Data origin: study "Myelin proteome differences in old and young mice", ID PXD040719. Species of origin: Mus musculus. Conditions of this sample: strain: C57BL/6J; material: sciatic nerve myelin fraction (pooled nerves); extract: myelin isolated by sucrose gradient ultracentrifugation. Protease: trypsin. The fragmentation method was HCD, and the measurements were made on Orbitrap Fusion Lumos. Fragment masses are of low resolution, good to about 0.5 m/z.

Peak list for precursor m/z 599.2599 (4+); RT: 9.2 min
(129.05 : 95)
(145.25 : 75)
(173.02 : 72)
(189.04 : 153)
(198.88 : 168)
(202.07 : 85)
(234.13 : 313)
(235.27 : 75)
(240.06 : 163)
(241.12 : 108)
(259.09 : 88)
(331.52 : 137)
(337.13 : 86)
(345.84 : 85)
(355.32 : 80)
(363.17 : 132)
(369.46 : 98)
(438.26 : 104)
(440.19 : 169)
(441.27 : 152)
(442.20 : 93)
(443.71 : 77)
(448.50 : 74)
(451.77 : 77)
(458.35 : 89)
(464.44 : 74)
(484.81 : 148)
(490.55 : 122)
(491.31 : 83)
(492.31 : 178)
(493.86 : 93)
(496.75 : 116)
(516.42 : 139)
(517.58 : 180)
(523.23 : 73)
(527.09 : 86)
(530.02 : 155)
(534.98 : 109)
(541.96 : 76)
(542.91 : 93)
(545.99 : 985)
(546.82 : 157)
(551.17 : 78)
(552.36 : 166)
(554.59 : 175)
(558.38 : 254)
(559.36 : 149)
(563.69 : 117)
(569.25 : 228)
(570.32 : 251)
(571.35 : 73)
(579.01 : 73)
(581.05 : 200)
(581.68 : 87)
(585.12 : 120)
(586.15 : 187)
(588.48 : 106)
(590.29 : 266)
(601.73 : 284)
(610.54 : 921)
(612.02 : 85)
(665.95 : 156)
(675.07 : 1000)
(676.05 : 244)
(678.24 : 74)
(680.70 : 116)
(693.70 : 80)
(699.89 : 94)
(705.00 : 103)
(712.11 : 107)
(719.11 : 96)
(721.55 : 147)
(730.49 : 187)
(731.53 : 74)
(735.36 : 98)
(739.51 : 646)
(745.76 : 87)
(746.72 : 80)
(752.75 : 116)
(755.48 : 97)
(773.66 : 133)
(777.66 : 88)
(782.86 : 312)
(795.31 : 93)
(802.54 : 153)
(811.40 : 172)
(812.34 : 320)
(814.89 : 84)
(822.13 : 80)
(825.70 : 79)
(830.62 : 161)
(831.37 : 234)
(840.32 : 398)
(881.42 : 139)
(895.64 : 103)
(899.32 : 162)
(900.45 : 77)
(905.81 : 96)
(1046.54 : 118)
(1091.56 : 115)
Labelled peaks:
675.07,y(12)++ or y(6)+
545.99,y(10)++
610.54,y(11)++
739.51,y(13)++
840.32,y(16)++
812.34,b(8)-H2O+
234.13,y(2)+
782.86,y(14)++
831.37,y(7)+
569.25,b(5)-H2O+
811.40,y(15)++
440.19,b(4)-H2O+
240.06,b(2)-H2O+
899.32,b(9)-H2O+
363.17,y(3)+
588.48,b(11)++ or y(5)+
900.45,b(9)-H2O+ M+1
What it could be: {"EKAEEEGGSEEEGSDRSPQESK": "99%"}
Mods: none; Share of listed intensity explained: 39%; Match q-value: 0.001; Protein match: Neurofilament medium polypeptide (Nefm, P08553); Species: Mus musculus